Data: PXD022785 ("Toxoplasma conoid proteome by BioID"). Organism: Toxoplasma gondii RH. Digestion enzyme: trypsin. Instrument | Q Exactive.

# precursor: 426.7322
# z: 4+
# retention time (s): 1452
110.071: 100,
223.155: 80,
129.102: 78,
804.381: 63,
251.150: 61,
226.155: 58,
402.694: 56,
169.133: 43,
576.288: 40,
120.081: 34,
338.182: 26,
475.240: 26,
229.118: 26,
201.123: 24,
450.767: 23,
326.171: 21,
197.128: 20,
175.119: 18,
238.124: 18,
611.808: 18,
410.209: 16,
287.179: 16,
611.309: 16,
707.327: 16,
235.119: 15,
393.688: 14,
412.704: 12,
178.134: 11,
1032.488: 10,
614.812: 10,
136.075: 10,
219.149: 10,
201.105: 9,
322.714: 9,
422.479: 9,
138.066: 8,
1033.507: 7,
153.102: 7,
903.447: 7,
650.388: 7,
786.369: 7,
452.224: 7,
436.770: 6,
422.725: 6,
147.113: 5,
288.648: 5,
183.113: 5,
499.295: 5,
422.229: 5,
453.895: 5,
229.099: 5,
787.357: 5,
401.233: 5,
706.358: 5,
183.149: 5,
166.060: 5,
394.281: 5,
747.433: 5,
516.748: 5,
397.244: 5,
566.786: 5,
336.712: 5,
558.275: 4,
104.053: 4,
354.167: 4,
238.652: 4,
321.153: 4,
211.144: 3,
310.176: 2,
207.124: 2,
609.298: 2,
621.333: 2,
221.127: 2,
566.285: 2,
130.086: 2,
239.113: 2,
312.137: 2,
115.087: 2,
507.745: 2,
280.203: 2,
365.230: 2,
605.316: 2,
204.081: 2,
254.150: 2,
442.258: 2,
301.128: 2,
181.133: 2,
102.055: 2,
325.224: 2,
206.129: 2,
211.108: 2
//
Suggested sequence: HIPKPVEVPMTHYR
Match confidence: 0.99
Modifications: none; Chemical formula: C78H122N22O19S; Theoretical neutral mass: 1702.8977 Da; Precursor mass error: +1.2 ppm; Taxon: Toxoplasma gondii; Order taken from the database: H1-I2, P3-K4
Peak assignments: immonium E at 102.055 | immonium M at 104.053 | immonium H at 110.071 | immonium Y at 136.075 | int PV-CO at 169.133 | y1 at 175.119 | int IP-CO at 183.149 | int PV at 197.128 | int PM-CO at 201.105 | int VE-CO at 201.123 | int VE-H2O at 211.108 | int IP at 211.144 | a2 at 223.155 | int PK at 226.155 | int PM at 229.099 | int VE at 229.118 | y3^2 at 238.124 | b4^2 at 238.652 | int TH at 239.113 | b2 at 251.150 | b5^2 at 287.179 | y4^2 at 288.648 | int HY at 301.128 | y2-NH3 at 321.153 | int KPV at 325.224 | int PVE at 326.171 | b6^2 at 336.712 | y2 at 338.182 | y5^2 at 354.167 | y6-H2O^2 at 393.688 | b7^2 at 401.233 | y6^2 at 402.694 | y10^3 at 410.209 | precursor-H2O^4 at 422.229 | precursor-NH3^4 at 422.479 | b8-NH3^2 at 442.258 | b8^2 at 450.767 | y7^2 at 452.224 | y3 at 475.240 | b9^2 at 499.295 | y8-H2O^2 at 507.745 | y8^2 at 516.748 | y4-H2O at 558.275 | y9^2 at 566.285 | y4 at 576.288 | y10^2 at 614.812 | int PKPVEV at 650.388 | y5 at 707.327 | y6-H2O at 786.369 | y6-NH3 at 787.357 | y6 at 804.381 | y7 at 903.447 | y8 at 1032.488